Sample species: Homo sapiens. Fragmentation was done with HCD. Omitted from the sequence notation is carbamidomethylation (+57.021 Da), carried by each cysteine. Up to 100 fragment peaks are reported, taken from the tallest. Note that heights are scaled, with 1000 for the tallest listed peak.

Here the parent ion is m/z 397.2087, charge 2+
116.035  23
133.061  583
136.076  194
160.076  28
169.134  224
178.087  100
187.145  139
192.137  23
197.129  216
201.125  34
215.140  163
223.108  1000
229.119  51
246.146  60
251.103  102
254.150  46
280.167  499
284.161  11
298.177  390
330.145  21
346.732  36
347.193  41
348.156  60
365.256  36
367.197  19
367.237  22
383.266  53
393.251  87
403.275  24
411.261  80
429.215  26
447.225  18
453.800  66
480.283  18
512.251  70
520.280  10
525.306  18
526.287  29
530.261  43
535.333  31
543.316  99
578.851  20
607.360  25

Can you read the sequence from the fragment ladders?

The precursor appears at m/z 397.2087 with charge 2+; its neutral mass is 792.403 Da.

y ladder, read from the C-terminal end, beginning with water plus a proton (19.018):
y1 133.061: +114.043 = N
y2 246.146: +113.085 = L/I
y3 347.193: +101.047 = T
y5 543.316: +196.123 = a gap that could be P + V
How far from the last y ion to MH+? 250.09 = a gap that could be S + Y

Series: b; read from: N-terminus; start: a proton (1.007):
b2 251.103: +250.096 = a gap that could be S + Y
b3 348.156: +97.053 = P
b4 447.225: +99.069 = V
Last b -> MH+ - H2O (whole peptide): 328.17 = a gap of unknown composition

Together the steps give {250.096}PVTLN, with each open stretch written as its mass. I and L are not distinguished.

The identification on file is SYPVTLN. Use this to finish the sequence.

250.096 Da is SY, whose residues add up to 250.095.
Peptide mass: 792.402 Da (calculated).

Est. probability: 0.98
Assignments:
m/z 133.061: y1
m/z 246.146: y2
m/z 347.193: y3
m/z 543.316: y5
m/z 251.103: b2
m/z 348.156: b3
m/z 447.225: b4
m/z 116.035: y1-17
m/z 229.119: y2-17
m/z 525.306: y5-18
m/z 526.287: y5-17
m/z 330.145: b3-18
m/z 429.215: b4-18
m/z 530.261: b5-18
m/z 223.108: a2
m/z 169.134: PV-28 internal
m/z 187.145: TL-28 internal
m/z 197.129: PV internal
m/z 201.125: VT internal
m/z 215.140: TL internal
m/z 280.167: PVT-18 internal
m/z 298.177: PVT internal
m/z 411.261: PVTL internal
m/z 136.076: Imm-Y